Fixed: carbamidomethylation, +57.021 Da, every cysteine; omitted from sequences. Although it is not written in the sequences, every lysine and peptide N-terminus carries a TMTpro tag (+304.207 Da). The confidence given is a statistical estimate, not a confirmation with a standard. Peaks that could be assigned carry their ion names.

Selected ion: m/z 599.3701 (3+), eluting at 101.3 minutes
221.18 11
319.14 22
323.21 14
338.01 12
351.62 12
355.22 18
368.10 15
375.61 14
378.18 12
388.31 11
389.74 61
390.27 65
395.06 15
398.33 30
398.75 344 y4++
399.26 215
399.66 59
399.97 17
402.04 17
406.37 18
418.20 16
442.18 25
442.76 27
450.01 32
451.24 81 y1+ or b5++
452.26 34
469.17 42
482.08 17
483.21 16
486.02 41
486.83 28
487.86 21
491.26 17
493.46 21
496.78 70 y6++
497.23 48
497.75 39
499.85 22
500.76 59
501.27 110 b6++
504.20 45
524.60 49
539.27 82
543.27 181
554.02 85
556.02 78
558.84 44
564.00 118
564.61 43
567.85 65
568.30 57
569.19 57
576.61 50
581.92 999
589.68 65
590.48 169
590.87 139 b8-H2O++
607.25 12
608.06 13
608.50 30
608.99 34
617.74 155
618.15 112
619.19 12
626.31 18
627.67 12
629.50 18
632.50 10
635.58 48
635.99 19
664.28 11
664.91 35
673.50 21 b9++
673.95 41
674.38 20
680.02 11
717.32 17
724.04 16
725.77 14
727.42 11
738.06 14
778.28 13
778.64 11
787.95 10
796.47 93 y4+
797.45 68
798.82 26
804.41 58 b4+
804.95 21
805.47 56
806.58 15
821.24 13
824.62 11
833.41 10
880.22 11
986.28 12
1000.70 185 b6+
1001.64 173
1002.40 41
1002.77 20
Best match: WLLSPVPTFK (0.90)
Calculated mass: 1795.0893 Da
Mass error: -0.5 ppm
Share of listed intensity explained: 20%
Protein match: Membrane protein (KY5_4556c, A0A291QDL9)
Species: Streptomyces formicae
Stretches of unproven order: W1-S4, P5-V6, P7-F9

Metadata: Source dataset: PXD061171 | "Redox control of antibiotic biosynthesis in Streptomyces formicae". The sample is from Streptomyces formicae. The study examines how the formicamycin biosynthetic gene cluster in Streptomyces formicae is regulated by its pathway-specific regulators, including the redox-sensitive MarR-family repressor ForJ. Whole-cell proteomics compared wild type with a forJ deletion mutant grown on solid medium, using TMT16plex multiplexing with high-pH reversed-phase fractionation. Conditions of this sample: material: whole-cell biomass; medium: SFM agar; time: 5 days growth. Digested with trypsin. Fragmentation: CID; instrument: Orbitrap Eclipse. The fragment scans are low resolution (about ±0.5 m/z).